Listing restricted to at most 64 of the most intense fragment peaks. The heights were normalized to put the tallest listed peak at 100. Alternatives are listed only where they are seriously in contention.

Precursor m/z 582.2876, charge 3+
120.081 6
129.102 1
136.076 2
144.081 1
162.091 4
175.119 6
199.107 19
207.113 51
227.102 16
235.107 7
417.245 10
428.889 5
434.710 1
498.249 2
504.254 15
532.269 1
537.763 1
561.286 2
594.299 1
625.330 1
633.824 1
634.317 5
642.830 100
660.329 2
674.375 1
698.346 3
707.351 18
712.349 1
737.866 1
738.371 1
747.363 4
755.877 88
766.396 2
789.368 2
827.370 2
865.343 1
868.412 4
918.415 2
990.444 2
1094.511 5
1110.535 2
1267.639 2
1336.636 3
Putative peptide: SFPEPLREEQDLER - 99%
Molecular formula: C75H117N21O27
Matched intensity: 90%
Backbone bonds with an ion: 11 of 13
Protein match: Uroporphyrinogen decarboxylase (UROD, P06132)
Location: 107-120
Species: Homo sapiens
Residues whose order the peaks leave open: S1-F2, L12-E13
Matched peaks: y1 (175.119), y3 (417.245), y4 (532.269), y5 (660.329), y6 (789.368), y7 (918.415), y8^2+ (537.763), y9^2+ (594.299), y10^2+ (642.830), y11^2+ (707.351), y12^2+ (755.877), y12^3+ (504.254), b2 (235.107), y10-H2O^2+ (633.824), y10-NH3^2+ (634.317), y11-H2O^2+ (698.346), y12-NH3^2+ (747.363), b12-H2O^2+ (712.349), a2 (207.113), internal-PE-CO (199.107), internal-PE (227.102), internal-PLREE (625.330), imm(F) (120.081)

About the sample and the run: The sample was taken from Homo sapiens. Conditions of this sample: run type: fraction series; strain: Hep3B; material: cells; health: hepatocellular carcinoma; method: Q Exactive, data-dependent LC-MS/MS; fraction: fraction 19. For these spectra the fragmentation method was HCD.